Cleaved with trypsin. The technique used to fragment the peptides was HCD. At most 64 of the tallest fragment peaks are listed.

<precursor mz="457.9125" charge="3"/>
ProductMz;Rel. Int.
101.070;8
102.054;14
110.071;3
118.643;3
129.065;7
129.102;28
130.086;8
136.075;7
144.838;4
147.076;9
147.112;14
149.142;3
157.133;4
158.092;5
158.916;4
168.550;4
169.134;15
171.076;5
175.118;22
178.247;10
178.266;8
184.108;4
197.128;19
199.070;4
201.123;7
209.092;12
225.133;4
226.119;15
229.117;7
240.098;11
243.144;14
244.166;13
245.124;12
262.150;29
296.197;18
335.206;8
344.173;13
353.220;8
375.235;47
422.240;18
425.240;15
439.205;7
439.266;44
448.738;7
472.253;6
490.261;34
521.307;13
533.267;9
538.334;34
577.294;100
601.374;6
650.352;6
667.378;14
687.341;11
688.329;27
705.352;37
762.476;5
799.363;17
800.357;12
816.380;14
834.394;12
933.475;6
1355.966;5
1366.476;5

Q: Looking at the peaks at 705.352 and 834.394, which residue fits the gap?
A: Observed 129.042, residue mass 129.043, matched to glutamate (E).

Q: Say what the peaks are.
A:
* 577.294 = y5+
* 375.235 = y3+
* 439.266 = b4+
* 705.352 = y6+
* 490.261 = y4+
* 538.334 = b5+
* 262.150 = y2+
* 688.329 = y6-NH3+
* 175.118 = y1+
* 197.128 = int PV
* 296.197 = int PVV
* 422.240 = b4-NH3+
* 169.134 = int PV-CO
* 226.119 = b2-NH3+
* 425.240 = int PVVE
* 102.054 = imm. E
* 667.378 = b6+
* 816.380 = y7-H2O+
* 243.144 = b2+
* 344.173 = y6-H2O++
* 521.307 = b5-NH3+
* 834.394 = y7+
* 245.124 = y2-NH3+
* 687.341 = y6-H2O+
* 101.070 = imm. Q
* 229.117 = int VE
* 201.123 = int IS
* 472.253 = y4-H2O+
* 650.352 = b6-NH3+
* 158.092 = y1-NH3+
* 225.133 = b2-H2O+

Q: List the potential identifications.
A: NKPVVEQSDISR
Assignment confidence: 99%

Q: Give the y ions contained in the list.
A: y1, y2, y3, y4, y5, y6 and y7.